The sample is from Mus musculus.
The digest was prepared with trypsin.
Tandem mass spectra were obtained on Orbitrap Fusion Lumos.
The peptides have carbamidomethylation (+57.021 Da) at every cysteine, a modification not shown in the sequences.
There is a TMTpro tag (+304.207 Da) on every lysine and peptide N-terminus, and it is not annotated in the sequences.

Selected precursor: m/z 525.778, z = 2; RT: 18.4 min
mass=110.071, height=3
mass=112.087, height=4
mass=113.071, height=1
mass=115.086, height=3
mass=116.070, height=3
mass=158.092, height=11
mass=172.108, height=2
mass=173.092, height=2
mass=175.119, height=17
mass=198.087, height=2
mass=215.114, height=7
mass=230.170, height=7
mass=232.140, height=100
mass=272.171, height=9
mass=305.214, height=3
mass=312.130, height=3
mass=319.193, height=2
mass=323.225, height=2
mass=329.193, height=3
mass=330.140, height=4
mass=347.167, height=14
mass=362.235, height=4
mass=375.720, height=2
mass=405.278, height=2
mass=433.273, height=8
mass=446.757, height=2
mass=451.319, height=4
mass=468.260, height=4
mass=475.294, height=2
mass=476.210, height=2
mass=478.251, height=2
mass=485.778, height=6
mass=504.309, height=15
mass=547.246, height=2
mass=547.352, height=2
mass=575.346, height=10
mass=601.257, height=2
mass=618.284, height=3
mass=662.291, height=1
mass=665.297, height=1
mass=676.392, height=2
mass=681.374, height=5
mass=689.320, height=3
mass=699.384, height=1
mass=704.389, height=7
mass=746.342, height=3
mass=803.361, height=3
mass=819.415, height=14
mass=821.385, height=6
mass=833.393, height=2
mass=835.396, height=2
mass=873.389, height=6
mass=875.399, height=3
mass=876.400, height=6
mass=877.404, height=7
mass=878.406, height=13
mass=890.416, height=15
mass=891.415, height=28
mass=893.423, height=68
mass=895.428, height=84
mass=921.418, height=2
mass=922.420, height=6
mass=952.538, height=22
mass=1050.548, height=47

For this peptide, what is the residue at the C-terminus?
R = arginine.

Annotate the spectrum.
immonium R-NH3 = 112.087, y1-NH3 = 158.092, y1 = 175.119, y2-NH3 = 215.114, y2 = 232.140, whole tag = 305.214, y3-NH3 = 330.140, y3 = 347.167, b1 = 362.235, a2 = 405.278, b2 = 433.273, y4 = 476.210, b3 = 504.309, y5 = 547.246, a4 = 547.352, b4 = 575.346, y6-NH3 = 601.257, y6 = 618.284, a5 = 676.392, y7 = 689.320, b5 = 704.389, b6 = 819.415, prec = 1050.548

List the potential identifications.
GAAAEDGR (prob. 0.99)

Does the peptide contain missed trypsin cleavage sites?
The peptide contains none.

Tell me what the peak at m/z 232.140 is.
Peak m/z 232.140 -> y2: the last 2 residues (GR), charge 1+.